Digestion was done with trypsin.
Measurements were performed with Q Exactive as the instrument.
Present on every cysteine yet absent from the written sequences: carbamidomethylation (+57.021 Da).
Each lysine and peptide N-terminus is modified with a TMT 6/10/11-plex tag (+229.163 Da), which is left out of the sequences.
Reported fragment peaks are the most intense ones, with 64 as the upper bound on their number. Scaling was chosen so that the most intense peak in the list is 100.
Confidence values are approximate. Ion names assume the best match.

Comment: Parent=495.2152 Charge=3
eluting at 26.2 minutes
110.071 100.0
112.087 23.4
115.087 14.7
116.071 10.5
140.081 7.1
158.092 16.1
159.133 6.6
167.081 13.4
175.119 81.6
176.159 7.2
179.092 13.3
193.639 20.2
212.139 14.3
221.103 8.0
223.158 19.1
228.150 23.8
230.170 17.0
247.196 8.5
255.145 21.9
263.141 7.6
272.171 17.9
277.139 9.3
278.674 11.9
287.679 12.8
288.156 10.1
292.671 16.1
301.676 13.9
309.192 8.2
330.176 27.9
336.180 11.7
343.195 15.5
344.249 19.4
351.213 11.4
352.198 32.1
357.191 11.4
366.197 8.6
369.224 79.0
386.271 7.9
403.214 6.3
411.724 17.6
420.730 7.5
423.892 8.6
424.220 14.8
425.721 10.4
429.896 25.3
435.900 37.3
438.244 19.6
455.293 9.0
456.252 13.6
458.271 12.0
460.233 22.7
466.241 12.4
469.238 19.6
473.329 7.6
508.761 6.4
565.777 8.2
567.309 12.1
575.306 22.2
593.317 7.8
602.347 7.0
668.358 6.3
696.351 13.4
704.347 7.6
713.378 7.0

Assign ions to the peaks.
y1+ +R 175.119 | y2+ +P 272.171 | y3+ +P 369.224 | b1+ +R 386.271 | b1++ 193.639 | b2++ +S[Phospho] 277.139 | y1-NH3+ 158.092 | y2-NH3+ 255.145 | y3-H2O+ 351.213 | y3-NH3+ 352.198 | y4-H3PO4+ 438.244 | y5-H3PO4+ 575.306 | y5-H3PO4++ 288.156 | y6-H3PO4+ 704.347 | b2-H3PO4+ 455.293 | b2-H3PO4++ 228.150 | b3-H3PO4++ 292.671 | b4-H3PO4+ 713.378 | b4-H3PO4++ 357.191 | b5-H3PO4++ 425.721 | immonium H 110.071 | immonium R-NH3 112.087 | intact tag 230.170

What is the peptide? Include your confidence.
RS[Phospho]EEHS[Phospho]PPR (near certain)

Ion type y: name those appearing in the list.
y1, y2 and y3.

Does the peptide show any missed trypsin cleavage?
Missed cleavage count: 1; located after R1.